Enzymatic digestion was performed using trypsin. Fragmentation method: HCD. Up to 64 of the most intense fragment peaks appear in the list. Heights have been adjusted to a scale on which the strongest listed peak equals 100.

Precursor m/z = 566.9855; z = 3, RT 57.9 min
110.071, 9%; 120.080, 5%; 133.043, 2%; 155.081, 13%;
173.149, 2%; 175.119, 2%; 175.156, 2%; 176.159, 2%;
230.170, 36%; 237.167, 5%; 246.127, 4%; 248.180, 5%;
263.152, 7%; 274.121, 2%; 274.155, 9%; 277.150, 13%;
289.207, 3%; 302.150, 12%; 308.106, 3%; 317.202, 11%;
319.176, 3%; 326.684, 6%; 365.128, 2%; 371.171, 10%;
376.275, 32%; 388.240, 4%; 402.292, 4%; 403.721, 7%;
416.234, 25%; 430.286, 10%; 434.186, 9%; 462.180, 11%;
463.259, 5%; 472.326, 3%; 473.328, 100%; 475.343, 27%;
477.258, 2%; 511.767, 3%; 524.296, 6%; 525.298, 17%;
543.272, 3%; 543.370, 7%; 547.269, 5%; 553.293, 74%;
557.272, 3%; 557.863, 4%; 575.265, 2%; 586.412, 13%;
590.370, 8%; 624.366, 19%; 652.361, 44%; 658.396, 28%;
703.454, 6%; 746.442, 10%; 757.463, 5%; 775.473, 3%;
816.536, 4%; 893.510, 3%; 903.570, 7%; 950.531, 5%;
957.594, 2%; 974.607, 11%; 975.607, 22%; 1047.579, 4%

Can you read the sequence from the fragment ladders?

Since the precursor at m/z 566.9855 has charge 3+, its neutral mass is 1697.935 Da.

From a start of water plus a proton (19.018), the y ions read from the C-terminal end:
y1 376.275: +357.257 = K(+229.16)
y2 473.328: +97.053 = P
y3 586.412: +113.084 = L/I
y4 746.442: +160.030 = C(+57.02)
y5 893.510: +147.068 = F
y6 950.531: +57.021 = G
y7 1047.579: +97.048 = P
Taking the last y ion from MH+ leaves 651.36 = unidentified residues

Beginning at a proton (1.007), read the b ions from the N-terminus:
b? 416.234: +415.227 = a gap that fits W, or A + D, or E + G, after taking off the terminal +229.16 (order open)
b? 553.293: +137.059 = H
b? 652.361: +99.068 = V

Together the steps give (415.227 Da)HVPGFC(+57.02)LPK(+229.16), with each open stretch written as its mass. Any L could be I.

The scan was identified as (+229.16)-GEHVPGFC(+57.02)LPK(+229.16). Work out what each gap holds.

415.227 = (+229.16)-GE (calculated 415.227)
Its calculated mass is 1697.933 Da, and the precursor gives 1697.935.

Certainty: 0.99
Fragment ions:
110.071: immonium H
120.080: immonium F
133.043: immonium C(cam)
155.081: int. PG
230.170: intact tag
237.167: y2++
246.127: int. C(+57.02)L-CO
274.121: int. C(+57.02)L
277.150: b3++
302.150: int. PGF
308.106: int. FC(+57.02)
326.684: b4++
365.128: int. GFC(+57.02)
371.171: int. C(+57.02)LP
376.275: y1
388.240: a2
403.721: b6++
416.234: b2
462.180: int. PGFC(+57.02)
473.328: y2
477.258: b7++
524.296: y7++
525.298: a3
553.293: b3
557.272: b8++
575.265: int. PGFC(+57.02)L
586.412: y3
624.366: a4
652.361: b4
746.442: y4
893.510: y5
950.531: y6
1047.579: y7